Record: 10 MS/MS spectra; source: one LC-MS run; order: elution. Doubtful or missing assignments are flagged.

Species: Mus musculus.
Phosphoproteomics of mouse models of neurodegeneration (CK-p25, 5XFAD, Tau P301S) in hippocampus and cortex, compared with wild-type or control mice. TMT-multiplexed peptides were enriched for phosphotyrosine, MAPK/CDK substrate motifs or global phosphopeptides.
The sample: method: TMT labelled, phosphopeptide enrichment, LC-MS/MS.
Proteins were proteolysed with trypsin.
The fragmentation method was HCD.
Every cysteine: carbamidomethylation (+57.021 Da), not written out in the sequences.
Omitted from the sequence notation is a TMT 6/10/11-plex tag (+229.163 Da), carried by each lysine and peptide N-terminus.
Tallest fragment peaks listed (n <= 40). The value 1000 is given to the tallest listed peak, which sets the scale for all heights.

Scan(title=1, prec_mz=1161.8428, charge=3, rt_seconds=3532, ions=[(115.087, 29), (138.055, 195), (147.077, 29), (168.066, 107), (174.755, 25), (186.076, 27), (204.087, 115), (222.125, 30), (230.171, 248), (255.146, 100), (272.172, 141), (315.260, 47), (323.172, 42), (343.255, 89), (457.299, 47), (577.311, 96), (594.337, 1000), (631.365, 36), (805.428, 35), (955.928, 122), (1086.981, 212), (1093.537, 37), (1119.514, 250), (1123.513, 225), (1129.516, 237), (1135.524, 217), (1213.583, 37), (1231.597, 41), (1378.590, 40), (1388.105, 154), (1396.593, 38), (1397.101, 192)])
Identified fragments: 272.172 [y2] | 594.337 [y5] | 343.255 [b1] | 457.299 [b2] | 631.365 [b4] | 805.428 [b6] | 1093.537 [b9] | 955.928 [b16++] | 1086.981 [b18++] | 255.146 [y2-NH3] | 577.311 [y5-NH3] | 1213.583 [y12-H3PO4] | 1396.593 [b25-H3PO4++] | 315.260 [a1] | 323.172 [internal PPQ] | 230.171 [whole tag]
Possible identities: {"LNSSSSSSNSSNEREDFDSTSSSST[+79.9663]PPQPR": "35%", "LNSSSSSSNSSNEREDFDSTSSS[+79.9663]STPPQPR": "10%", "LNSSSSSSNSSNEREDFDSTS[+79.9663]SSSTPPQPR": "10%", "LNSSSSSSNSSNEREDFDSTSS[+79.9663]SSTPPQPR": "10%", "another sequence or form": "35%"}
These differ only in where the modification sits.

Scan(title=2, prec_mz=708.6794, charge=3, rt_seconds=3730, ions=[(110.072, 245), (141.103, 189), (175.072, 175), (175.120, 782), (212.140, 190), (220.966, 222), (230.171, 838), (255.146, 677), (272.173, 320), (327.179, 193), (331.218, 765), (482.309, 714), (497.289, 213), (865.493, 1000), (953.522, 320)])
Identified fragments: 175.120 [y1] | 272.173 [y2] | 482.309 [y4] | 865.493 [y8] | 331.218 [b1] | 255.146 [y2-NH3] | 497.289 [b3-H2O] | 175.072 [internal SS] | 230.171 [whole tag]
Possible identities: {"TPSSSSSQTS[+79.9663]PASQPLPR": "30%", "TPS[+79.9663]SSSSQTSPASQPLPR": "25%", "TPSSS[+79.9663]SSQTSPASQPLPR": "10%", "TPSSSS[+79.9663]SQTSPASQPLPR": "5%", "another sequence or form": "30%"}
These differ only in where the modification sits.

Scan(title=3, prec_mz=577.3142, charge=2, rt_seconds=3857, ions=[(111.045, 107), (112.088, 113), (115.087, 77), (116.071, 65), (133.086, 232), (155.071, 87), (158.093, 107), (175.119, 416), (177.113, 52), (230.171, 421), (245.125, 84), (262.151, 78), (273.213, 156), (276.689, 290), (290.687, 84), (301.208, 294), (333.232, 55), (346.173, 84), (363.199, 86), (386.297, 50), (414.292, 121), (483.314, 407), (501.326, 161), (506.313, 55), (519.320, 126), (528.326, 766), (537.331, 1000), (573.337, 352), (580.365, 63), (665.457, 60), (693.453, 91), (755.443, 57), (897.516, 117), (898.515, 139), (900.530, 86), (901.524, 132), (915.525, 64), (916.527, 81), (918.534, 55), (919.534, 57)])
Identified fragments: 175.119 [y1] | 262.151 [y2] | 363.199 [y3] | 573.337 [y5] | 301.208 [b1] | 414.292 [b2] | 158.093 [y1-NH3] | 245.125 [y2-NH3] | 346.173 [y3-NH3] | 755.443 [y7-H3PO4] | 483.314 [b3-H3PO4] | 580.365 [b4-H3PO4] | 693.453 [b5-H3PO4] | 273.213 [a1] | 386.297 [a2] | 528.326 [p-H3PO4++] | 112.088 [R-NH3 immonium] | 230.171 [whole tag]
Possible identities: {"ALS[+79.9663]PITSR": "99%"}

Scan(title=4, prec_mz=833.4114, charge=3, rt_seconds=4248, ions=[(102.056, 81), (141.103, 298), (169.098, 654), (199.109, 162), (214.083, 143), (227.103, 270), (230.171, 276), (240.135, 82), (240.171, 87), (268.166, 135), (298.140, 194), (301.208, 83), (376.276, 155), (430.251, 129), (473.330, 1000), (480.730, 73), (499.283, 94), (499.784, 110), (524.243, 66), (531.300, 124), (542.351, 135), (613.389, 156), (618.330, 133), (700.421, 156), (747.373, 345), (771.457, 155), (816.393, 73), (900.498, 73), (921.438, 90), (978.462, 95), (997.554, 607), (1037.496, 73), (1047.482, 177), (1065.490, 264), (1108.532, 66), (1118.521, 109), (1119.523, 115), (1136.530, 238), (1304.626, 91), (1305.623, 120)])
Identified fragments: 376.276 [y1] | 473.330 [y2] | 301.208 [b1] | 430.251 [b2] | 531.300 [b3] | 618.330 [b4] | 747.373 [b5] | 921.438 [b7] | 978.462 [b8] | 1065.490 [b9] | 1136.530 [b10] | 1304.626 [b12] | 542.351 [y3-H3PO4] | 613.389 [y4-H3PO4] | 700.421 [y5-H3PO4] | 771.457 [y6-H3PO4] | 900.498 [y7-H3PO4] | 997.554 [y8-H3PO4] | 499.283 [y8-H3PO4++] | 816.393 [b6-H2O] | 1047.482 [b9-H2O] | 1118.521 [b10-H2O] | 1037.496 [a9] | 1108.532 [a10] | 141.103 [internal AP-CO] | 169.098 [internal AP] | 199.109 [internal PE-CO] | 227.103 [internal PE] | 240.135 [internal APA] | 268.166 [internal PAV] | 298.140 [internal PEA] | 102.056 [E immonium] | 230.171 [whole tag] | 499.784 [y8-H3PO4++ isotope] | 1119.523 [b10-H2O isotope] | 1305.623 [b12 isotope]
Possible identities: {"AETSESSGSAPAVPEASAS[+79.9663]PK": "99%"}

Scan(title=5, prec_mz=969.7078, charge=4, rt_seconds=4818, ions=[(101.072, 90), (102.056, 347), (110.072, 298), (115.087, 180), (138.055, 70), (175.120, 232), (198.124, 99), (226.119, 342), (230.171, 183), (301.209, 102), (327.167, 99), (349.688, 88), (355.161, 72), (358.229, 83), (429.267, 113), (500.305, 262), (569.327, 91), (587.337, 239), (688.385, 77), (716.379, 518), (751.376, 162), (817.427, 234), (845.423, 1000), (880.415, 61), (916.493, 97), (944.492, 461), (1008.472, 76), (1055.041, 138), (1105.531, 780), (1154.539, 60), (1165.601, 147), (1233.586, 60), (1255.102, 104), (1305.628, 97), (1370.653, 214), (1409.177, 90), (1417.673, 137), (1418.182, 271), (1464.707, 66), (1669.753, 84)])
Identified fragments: 175.120 [y1] | 226.119 [y3++] | 751.376 [y6] | 880.415 [y7] | 1008.472 [y8] | 1105.531 [y9] | 1233.586 [y10] | 1370.653 [y11] | 1669.753 [y14] | 301.209 [b1] | 358.229 [b2] | 429.267 [b3] | 500.305 [b4] | 587.337 [b5] | 716.379 [b6] | 845.423 [b7] | 944.492 [b8] | 1154.539 [y21-H3PO4++] | 1417.673 [y26-H3PO4++] | 569.327 [b5-H2O] | 1055.041 [b20-H3PO4++] | 688.385 [a6] | 817.427 [a7] | 916.493 [a8] | 327.167 [internal PQT] | 355.161 [internal PQE] | 101.072 [Q immonium] | 102.056 [E immonium] | 110.072 [H immonium] | 230.171 [whole tag] | 1418.182 [y26-H3PO4++ isotope]
Possible identities: {"AGAASEEVPQTSLSSARPGT[+79.9663]PSDHQPQEATQFER": "60%", "AGAASEEVPQTSLSS[+79.9663]ARPGTPSDHQPQEATQFER": "15%", "AGAASEEVPQTSLS[+79.9663]SARPGTPSDHQPQEATQFER": "15%"}
These differ only in where the modification sits.

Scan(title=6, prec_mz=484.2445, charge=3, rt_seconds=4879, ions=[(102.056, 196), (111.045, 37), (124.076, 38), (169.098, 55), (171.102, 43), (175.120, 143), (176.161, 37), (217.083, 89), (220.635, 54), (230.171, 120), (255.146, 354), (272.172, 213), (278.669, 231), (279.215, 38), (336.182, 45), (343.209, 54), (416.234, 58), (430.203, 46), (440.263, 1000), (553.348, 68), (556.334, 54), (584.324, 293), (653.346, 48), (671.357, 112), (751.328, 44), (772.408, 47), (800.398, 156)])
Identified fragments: 175.120 [y1] | 272.172 [y2] | 343.209 [y3] | 440.263 [y4] | 220.635 [y4++] | 553.348 [y5] | 416.234 [b2] | 255.146 [y2-NH3] | 584.324 [b4-H3PO4] | 671.357 [b5-H3PO4] | 751.328 [b5-H2O] | 800.398 [b6-H3PO4] | 169.098 [internal PA] | 217.083 [internal SE] | 102.056 [E immonium] | 230.171 [whole tag]
Possible identities: {"ADS[+79.9663]VSELPAPR": "90%", "ADSVS[+79.9663]ELPAPR": "10%"}
These differ only in where the modification sits.

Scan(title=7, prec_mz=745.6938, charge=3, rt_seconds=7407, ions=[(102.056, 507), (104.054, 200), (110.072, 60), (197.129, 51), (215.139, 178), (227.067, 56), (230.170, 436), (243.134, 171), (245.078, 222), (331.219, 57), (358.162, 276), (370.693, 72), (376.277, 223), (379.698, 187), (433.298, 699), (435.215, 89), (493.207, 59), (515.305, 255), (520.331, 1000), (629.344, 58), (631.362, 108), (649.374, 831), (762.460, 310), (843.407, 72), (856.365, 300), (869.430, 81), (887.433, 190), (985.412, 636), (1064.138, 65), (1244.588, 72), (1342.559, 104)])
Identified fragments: 376.277 [y1] | 433.298 [y2] | 520.331 [y3] | 649.374 [y4] | 762.460 [y5] | 331.219 [b1] | 856.365 [b5] | 985.412 [b6] | 1342.559 [b9] | 631.362 [y4-H2O] | 515.305 [b3-H3PO4] | 629.344 [b4-H3PO4] | 887.433 [b6-H3PO4] | 1244.588 [b9-H3PO4] | 215.139 [internal EL-CO] | 227.067 [internal ED-H2O] | 243.134 [internal EL] | 245.078 [internal ED] | 358.162 [internal LED] | 102.056 [E immonium] | 104.054 [M immonium] | 230.170 [whole tag]
Possible identities: {"TT[+79.9663]TNEELEDMLESGK": "50%", "TTT[+79.9663]NEELEDMLESGK": "45%"}
These differ only in where the modification sits.

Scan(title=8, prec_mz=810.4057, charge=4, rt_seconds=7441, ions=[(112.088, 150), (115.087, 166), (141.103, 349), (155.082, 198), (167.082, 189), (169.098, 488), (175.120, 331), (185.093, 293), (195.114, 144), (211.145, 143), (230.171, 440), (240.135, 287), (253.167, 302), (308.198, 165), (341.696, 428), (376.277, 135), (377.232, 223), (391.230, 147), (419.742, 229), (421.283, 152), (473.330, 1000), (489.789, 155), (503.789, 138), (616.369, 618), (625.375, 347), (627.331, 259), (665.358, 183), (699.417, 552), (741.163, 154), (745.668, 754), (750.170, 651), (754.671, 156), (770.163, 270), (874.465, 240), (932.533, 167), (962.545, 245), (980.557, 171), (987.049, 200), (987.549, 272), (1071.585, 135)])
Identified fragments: 175.120 [y1] | 699.417 [y6] | 665.358 [y11++] | 341.696 [y6-NH3++] | 962.545 [y9-H3PO4] | 616.369 [y11-H3PO4++] | 987.049 [y18-H3PO4++] | 627.331 [internal PSLSEL] | 112.088 [R-NH3 immonium] | 230.171 [whole tag] | 987.549 [y18-H3PO4++ isotope]
Possible identities: {"M[+15.9949]S[+79.9663]RGSVGPAPSLSELDLRPPS[+79.9663]PINLSR": "25%", "M[+15.9949]SRGS[+79.9663]VGPAPSLSELDLRPPS[+79.9663]PINLSR": "20%", "M[+15.9949]SRGSVGPAPS[+79.9663]LSELDLRPPS[+79.9663]PINLSR": "5%", "another sequence or form": "50%"}
These differ only in where the modification sits.

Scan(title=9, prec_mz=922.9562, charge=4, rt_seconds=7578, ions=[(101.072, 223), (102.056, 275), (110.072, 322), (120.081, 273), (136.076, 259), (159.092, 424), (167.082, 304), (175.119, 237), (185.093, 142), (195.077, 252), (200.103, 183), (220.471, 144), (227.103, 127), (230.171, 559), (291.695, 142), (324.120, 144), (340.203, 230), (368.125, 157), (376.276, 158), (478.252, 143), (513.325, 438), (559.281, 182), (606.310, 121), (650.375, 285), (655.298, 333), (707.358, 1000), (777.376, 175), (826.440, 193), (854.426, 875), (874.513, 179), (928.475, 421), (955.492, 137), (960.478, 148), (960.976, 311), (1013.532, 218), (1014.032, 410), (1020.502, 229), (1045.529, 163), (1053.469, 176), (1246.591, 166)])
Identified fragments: 175.119 [y1] | 1053.469 [b7] | 650.375 [y6-CH4SO] | 513.325 [b3-H3PO4] | 777.376 [b5-H2O] | 826.440 [b6-H3PO4] | 955.492 [b7-H3PO4] | 101.072 [Q immonium] | 102.056 [E immonium] | 110.072 [H immonium] | 230.171 [whole tag]
Possible identities: {"TLS[+79.9663]PSEEAQGLLGLPSM[+15.9949]AAEVEAPRDHLAAM[+15.9949]R": "50%", "T[+79.9663]LSPSEEAQGLLGLPSM[+15.9949]AAEVEAPRDHLAAM[+15.9949]R": "5%", "another sequence or form": "45%"}
These differ only in where the modification sits.

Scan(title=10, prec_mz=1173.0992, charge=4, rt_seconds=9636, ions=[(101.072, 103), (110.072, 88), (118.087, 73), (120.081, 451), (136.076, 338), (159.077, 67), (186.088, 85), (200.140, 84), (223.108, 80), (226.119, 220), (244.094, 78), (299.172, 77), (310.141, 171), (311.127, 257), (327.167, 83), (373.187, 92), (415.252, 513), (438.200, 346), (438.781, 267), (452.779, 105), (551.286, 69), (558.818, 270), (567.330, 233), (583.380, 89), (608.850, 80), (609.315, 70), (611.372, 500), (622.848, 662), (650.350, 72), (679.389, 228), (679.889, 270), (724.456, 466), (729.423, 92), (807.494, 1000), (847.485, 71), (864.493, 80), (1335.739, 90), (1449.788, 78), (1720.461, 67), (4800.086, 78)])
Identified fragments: 118.087 [y1] | 864.493 [y8] | 1335.739 [y12] | 1449.788 [y13] | 415.252 [b2] | 611.372 [b4] | 724.456 [b5] | 807.494 [b6-H3PO4] | 583.380 [a4] | 159.077 [internal SA] | 186.088 [internal AN] | 226.119 [internal QP] | 244.094 [internal DQ] | 299.172 [internal IAN] | 310.141 [internal PPD] | 373.187 [internal PQF] | 438.200 [internal PPDQ] | 551.286 [internal PPDQL] | 609.315 [internal PQFVH] | 650.350 [internal PPDQLV] | 101.072 [Q immonium] | 110.072 [H immonium] | 120.081 [F immonium] | 136.076 [Y immonium]
Possible identities: {"GQPVLT[+79.9663]PPDQLVIANIDQSDFEGFSYVNPQFVHPILQSAV": "60%", "another sequence or form": "40%"}